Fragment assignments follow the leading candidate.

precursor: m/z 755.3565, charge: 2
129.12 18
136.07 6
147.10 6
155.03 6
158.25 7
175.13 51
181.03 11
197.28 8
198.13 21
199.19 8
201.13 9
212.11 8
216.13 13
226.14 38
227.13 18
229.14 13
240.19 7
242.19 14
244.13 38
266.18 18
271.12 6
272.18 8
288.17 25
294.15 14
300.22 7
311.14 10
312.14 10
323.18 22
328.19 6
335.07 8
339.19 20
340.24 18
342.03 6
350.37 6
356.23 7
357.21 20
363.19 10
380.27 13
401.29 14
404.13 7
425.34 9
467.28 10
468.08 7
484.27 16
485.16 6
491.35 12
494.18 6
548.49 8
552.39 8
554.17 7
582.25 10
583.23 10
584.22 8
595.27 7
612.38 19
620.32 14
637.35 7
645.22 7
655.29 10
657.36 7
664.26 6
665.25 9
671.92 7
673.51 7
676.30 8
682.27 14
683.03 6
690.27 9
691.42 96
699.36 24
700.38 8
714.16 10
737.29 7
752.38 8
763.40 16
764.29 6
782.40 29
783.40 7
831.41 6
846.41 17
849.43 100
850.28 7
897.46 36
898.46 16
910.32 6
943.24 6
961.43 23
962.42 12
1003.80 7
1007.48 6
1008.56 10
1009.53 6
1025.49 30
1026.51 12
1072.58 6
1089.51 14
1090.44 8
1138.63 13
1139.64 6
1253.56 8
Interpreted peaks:
175.13,y1
288.17,y2
401.29,y3
676.30,y5
763.40,y6
1025.49,y8
691.42,y11^2+
244.13,b2
357.21,b3
271.12,y2-17
1007.48,y8-18
226.14,b2-18
339.19,b3-18
467.28,b4-18
582.25,b5-18
583.23,b5-17
216.13,a2
764.29,y6 iso1
1026.51,y8 iso1
Assignment: QDLQDM[Oxidation]SQM[Oxidation]ILR
Assignment confidence: 0.99
Modified residues: oxidation on M6 and oxidation on M9
Chemical formula: C60H104N18O23S2
Monoisotopic mass: 1508.6963 Da
Mass error: +1.4 ppm
Bond coverage: 9 of 11
Organism: Mus musculus
Observed mass: 1508.698 Da
Residues whose order the peaks leave open: D5-M6, Q8-M9

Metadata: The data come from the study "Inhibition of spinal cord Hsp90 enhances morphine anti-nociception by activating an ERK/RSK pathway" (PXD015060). The material is from Mus musculus. Recorded for this sample: material: spinal cord lysate; extract: SDS-PAGE gel slice, in-gel trypsin digest. Analysis was carried out on Orbitrap Fusion Lumos. MS2 resolution: low (0.5 m/z tolerance).